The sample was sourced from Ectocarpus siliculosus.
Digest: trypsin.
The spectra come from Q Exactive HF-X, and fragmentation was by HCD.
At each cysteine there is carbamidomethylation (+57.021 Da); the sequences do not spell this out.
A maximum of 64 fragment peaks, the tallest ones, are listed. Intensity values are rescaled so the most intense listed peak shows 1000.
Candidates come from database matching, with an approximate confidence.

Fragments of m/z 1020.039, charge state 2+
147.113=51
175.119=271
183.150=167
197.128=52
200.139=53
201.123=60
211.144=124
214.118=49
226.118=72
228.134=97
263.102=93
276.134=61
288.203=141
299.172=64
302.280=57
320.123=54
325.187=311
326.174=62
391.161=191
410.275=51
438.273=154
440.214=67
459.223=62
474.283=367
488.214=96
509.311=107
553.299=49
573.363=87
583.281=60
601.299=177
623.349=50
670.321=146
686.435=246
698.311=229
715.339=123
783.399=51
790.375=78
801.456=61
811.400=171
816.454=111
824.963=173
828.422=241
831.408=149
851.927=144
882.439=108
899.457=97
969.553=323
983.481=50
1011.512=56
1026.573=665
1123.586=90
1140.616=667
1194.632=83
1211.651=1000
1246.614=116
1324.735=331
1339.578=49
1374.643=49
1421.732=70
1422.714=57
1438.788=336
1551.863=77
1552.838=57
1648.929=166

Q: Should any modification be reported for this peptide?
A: None to report.

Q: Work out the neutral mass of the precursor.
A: 2038.063 Da, calculated as (m/z − 1.00728) × 2.

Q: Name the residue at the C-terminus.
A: Arginine [R].

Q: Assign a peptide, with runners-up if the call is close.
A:
#1 AGFDPLNLANGPADLVWLR - confident

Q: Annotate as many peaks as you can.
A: [(175.119, "y1"), (288.203, "y2"), (474.283, "y3"), (686.435, "y5"), (801.456, "y6"), (969.553, "y8"), (1026.573, "y9"), (1140.616, "y10"), (1211.651, "y11"), (1324.735, "y12"), (1438.788, "y13"), (1551.863, "y14"), (1648.929, "y15"), (824.963, "y15(2+)"), (276.134, "b3"), (391.161, "b4"), (488.214, "b5"), (601.299, "b6"), (715.339, "b7"), (828.422, "b8"), (899.457, "b9"), (1123.586, "y10-NH3"), (1194.632, "y11-NH3"), (816.454, "y15-NH3(2+)"), (698.311, "b7-NH3"), (811.400, "b8-NH3"), (882.439, "b9-NH3"), (183.150, "int(PL-CO)"), (200.139, "int(LN-CO)"), (211.144, "int(PL)"), (226.118, "int(GPA)"), (228.134, "int(LN)"), (263.102, "int(FD)"), (299.172, "int(NLA)"), (320.123, "int(GFD)"), (325.187, "int(PLN)"), (438.273, "int(PLNL)"), (440.214, "int(DPLN)"), (509.311, "int(PLNLA)"), (623.349, "int(PLNLAN)")]

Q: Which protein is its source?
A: Light harvesting complex protein (LHCP28, D7FPU7), residues 73 to 91.

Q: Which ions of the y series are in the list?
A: y1, y2, y3, y5, y6, y8, y9, y10, y11, y12, y13, y14 and y15.